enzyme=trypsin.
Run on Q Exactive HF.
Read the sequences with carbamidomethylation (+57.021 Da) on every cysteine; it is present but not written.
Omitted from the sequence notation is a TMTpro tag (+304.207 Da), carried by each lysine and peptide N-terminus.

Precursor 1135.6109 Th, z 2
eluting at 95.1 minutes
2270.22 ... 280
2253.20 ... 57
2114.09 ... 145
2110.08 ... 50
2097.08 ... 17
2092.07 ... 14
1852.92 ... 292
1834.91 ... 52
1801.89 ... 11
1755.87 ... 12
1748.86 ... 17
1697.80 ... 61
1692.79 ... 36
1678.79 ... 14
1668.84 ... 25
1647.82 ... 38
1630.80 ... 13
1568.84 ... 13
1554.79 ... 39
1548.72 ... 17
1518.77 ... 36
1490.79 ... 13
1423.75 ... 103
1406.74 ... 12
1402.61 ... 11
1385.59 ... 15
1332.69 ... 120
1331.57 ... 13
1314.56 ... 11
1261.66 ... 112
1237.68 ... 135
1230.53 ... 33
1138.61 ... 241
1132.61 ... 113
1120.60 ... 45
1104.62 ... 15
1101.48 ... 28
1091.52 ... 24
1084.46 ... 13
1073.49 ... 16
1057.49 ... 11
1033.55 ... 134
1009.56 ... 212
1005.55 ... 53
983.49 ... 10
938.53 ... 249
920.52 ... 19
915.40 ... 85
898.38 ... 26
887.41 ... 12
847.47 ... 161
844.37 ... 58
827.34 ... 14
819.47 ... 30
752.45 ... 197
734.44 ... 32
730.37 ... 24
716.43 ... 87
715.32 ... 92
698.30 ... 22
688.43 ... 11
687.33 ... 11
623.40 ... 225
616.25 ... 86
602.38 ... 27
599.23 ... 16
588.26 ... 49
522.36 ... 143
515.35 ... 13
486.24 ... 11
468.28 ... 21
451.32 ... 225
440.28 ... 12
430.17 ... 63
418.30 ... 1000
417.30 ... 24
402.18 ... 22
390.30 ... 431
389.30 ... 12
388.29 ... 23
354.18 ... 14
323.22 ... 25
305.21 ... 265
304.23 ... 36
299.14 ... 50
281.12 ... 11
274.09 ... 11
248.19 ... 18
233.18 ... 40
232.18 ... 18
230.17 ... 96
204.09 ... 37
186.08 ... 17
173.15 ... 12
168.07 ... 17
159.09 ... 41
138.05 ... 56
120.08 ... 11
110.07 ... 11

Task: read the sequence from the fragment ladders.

In neutral form, the 2+ precursor at m/z 1135.6109 has a mass of 2269.207 Da.

y series, C-terminal end first, starting from the mass of water plus a proton (19.018):
y1 451.32: +432.30 = K(+304.21)
y2 522.36: +71.04 = A
y3 623.40: +101.04 = T
y4 752.45: +129.05 = E
y5 938.53: +186.08 = W
y6 1009.56: +71.03 = A
y7 1138.61: +129.05 = E
y8 1237.68: +99.07 = V
y9 1423.75: +186.07 = W
y10 1554.79: +131.04 = M
y11 1668.84: +114.05 = N
y12 1755.87: +87.03 = S
y13 1852.92: +97.05 = P
The gap from the last y ion to the whole peptide (MH+) is 417.29, which corresponds to L/I with the terminal +304.21

b series from the N-terminal end, starting value H+ (1.007):
b1 418.30: +417.29 = L/I with the terminal +304.21
b2 515.35: +97.05 = P
b3 602.38: +87.03 = S
b4 716.43: +114.05 = N
b5 847.47: +131.04 = M
b6 1033.55: +186.08 = W
b7 1132.61: +99.06 = V
b8 1261.66: +129.05 = E
b9 1332.69: +71.03 = A
b10 1518.77: +186.08 = W
b11 1647.82: +129.05 = E
b12 1748.86: +101.04 = T
Delta (MH+ - H2O - last b): 503.34 = a gap that could be A + K(+304.21)

The peptide IPSNMWVEAWETAK is the match, with a theoretical mass of 2269.206 Da. Telling L from I takes more than these masses.

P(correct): 99%
Matched peaks:
m/z 159.09: immonium W
m/z 281.12: internal PSN-H2O
m/z 299.14: internal PSN
m/z 305.21: whole tag
m/z 390.30: a1+
m/z 418.30: b1+
m/z 430.17: internal PSNM
m/z 451.32: y1+
m/z 486.24: internal WVEA
m/z 515.35: b2+
m/z 522.36: y2+
m/z 602.38: b3+
m/z 616.25: internal PSNMW
m/z 623.40: y3+
m/z 688.43: a4+
m/z 715.32: internal PSNMWV
m/z 716.43: b4+
m/z 734.44: y4-H2O+
m/z 752.45: y4+
m/z 819.47: a5+
m/z 847.47: b5+
m/z 920.52: y5-H2O+
m/z 938.53: y5+
m/z 1005.55: a6+
m/z 1009.56: y6+
m/z 1033.55: b6+
m/z 1104.62: a7+
m/z 1120.60: y7-H2O+
m/z 1132.61: b7+
m/z 1138.61: y7+
m/z 1237.68: y8+
m/z 1261.66: b8+
m/z 1332.69: b9+
m/z 1406.74: y9-NH3+
m/z 1423.75: y9+
m/z 1490.79: a10+
m/z 1518.77: b10+
m/z 1554.79: y10+
m/z 1630.80: b11-NH3+
m/z 1647.82: b11+
m/z 1668.84: y11+
m/z 1748.86: b12+
m/z 1755.87: y12+
m/z 1801.89: b13-H2O+
m/z 1834.91: y13-H2O+
m/z 1852.92: y13+
m/z 2270.22: p+